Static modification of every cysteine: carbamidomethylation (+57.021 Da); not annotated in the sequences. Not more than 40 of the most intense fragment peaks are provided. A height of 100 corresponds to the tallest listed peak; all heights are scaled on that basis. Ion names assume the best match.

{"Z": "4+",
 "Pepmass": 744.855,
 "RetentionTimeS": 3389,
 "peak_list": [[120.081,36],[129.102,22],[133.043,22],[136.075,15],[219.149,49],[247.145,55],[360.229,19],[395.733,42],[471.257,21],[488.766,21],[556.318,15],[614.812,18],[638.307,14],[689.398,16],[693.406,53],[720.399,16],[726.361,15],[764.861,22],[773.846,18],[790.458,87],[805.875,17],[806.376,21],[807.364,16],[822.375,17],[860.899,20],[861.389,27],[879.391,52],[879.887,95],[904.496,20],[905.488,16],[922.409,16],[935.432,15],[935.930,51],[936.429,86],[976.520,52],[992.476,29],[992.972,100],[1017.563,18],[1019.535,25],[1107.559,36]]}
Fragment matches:
m/z 693.406: y(7)
m/z 790.458: y(8)
m/z 395.733: y(8)^2
m/z 904.496: y(9)
m/z 1019.535: y(10)
m/z 805.875: y(15)^2
m/z 935.432: y(17)^2
m/z 720.399: b(6)
m/z 976.520: b(9)
m/z 488.766: b(9)^2
m/z 1107.559: b(10)
m/z 807.364: b(14)^2
m/z 129.102: y(1)-18
m/z 638.307: y(12)-17^2
m/z 860.899: y(16)-18^2
m/z 861.389: y(16)-17^2
m/z 133.043: imm C(cam)
m/z 806.376: y(15)^2+i
ID: LENIHLAGQMMQCSACLDNPPAGALHK
Est. probability: 0.90
Molecular formula: C124H202N38O39S4; Explained intensity: 40%; Cleavages seen: 9 of 26; From protein: Neuroblastoma amplified sequence (Nbas, E9Q411); Protein positions: 1131-1157; Species: Mus musculus; Measured neutral mass: 2975.391 Da

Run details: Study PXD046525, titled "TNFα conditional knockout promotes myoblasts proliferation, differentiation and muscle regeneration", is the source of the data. Organism of origin: Mus musculus. Experimental condition: material: primary myoblasts; genotype: floxed control (Tnf flox); time: 2 days differentiation; extract: cytoplasmic protein fraction. Digestion: trypsin. Fragmentation was carried out by HCD, with Orbitrap Exploris 480 as the instrument.